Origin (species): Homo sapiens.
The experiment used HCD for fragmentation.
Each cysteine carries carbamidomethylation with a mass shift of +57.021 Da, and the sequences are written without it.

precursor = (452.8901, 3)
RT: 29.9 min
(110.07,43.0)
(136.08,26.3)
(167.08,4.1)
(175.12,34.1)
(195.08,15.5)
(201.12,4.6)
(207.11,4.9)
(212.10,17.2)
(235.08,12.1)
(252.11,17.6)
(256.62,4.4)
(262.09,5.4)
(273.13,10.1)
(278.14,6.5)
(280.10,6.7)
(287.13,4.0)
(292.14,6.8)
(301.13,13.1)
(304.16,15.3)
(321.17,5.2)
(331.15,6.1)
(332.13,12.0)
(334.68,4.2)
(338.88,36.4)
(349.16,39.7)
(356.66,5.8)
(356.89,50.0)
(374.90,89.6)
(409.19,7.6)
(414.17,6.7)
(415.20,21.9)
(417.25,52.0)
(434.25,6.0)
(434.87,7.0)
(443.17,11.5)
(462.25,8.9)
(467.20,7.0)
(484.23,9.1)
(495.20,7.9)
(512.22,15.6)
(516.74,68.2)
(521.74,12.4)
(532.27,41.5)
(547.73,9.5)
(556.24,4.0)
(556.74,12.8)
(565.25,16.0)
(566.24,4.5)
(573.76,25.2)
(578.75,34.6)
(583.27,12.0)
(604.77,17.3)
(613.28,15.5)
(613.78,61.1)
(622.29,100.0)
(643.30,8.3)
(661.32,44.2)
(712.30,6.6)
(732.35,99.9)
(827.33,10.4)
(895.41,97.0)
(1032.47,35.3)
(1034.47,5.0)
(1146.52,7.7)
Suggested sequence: IPNHYAEDLER (confidence 99%)
PTMs: none | Backbone bonds with an ion: 10 of 10 | Protein match: Hypoxanthine-guanine phosphoribosyltransferase (HPRT1, P00492) | Position in protein: 24-34 | Organism: Homo sapiens | Precursor neutral mass: 1355.648 Da | Order not shown by the fragments: none
Marked peaks: y1 (175.12), y2 (304.16), y3 (417.25), y4 (532.27), y5 (661.32), y6 (732.35), y7 (895.41), y8 (1032.47), y8(2+) (516.74), y9 (1146.52), y9(2+) (573.76), y10(2+) (622.29), y10(3+) (415.20), b4 (462.25), y2-NH3 (287.13), y5-H2O (643.30), y9-NH3(2+) (565.25), y10-H2O(2+) (613.28), y10-NH3(2+) (613.78), b10-NH3(2+) (583.27), a4 (434.25), internal-PN (212.10), internal-NH (252.11), internal-HY-CO (273.13), internal-HY (301.13), internal-PNH (349.16), internal-PNHY (512.22), internal-PNHYAE (712.30), imm(H) (110.07), imm(Y) (136.08)